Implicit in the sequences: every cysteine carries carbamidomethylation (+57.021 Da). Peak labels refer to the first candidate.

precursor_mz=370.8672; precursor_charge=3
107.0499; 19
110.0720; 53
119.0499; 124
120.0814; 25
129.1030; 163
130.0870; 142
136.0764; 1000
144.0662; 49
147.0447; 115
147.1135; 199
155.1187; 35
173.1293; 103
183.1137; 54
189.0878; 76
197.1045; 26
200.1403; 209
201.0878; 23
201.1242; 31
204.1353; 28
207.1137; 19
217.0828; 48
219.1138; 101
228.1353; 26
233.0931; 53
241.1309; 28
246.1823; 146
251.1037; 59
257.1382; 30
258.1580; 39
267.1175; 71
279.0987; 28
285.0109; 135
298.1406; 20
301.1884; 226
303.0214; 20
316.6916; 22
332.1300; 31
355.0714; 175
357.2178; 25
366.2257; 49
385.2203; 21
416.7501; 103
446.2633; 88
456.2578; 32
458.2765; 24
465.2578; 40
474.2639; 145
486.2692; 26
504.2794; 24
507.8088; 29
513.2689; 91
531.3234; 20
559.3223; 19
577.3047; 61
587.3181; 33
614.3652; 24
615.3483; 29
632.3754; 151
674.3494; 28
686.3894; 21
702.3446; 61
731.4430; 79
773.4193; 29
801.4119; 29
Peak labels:
147.1135: y1
246.1823: y2
531.3234: y4
632.3754: y5
316.6916: y5++
731.4430: y6
366.2257: y6++
416.7501: y7++
474.2639: y8++
279.0987: b2
129.1030: y1-H2O
130.0870: y1-NH3
357.2178: y3-H2O
614.3652: y5-H2O
615.3483: y5-NH3
465.2578: y8-H2O++
251.1037: a2
173.1293: internal-TV-CO
183.1137: internal-TV-H2O
189.0878: internal-DT-CO
201.1242: internal-TV
217.0828: internal-DT
258.1580: internal-TR
385.2203: internal-REV
458.2765: internal-TVTR
486.2692: internal-VTRE
136.0764: immonium Y
Candidates, best first:
#1 YDTVTREVK - near certain
Mods: none; Monoisotopic mass: 1109.5717 Da; Precursor mass error: +7.3 ppm; Matched intensity: 57%; Bonds covered: 7 of 8; Source protein: Adipocyte plasma membrane-associated protein (APMAP, Q9HDC9); Location: 242-250; Residues the ladder does not order: R6-E7

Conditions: The analysed material came from Homo sapiens. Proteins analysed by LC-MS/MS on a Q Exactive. Experimental condition: method: Q Exactive, LC-MS/MS. The peptide ions were fragmented by HCD.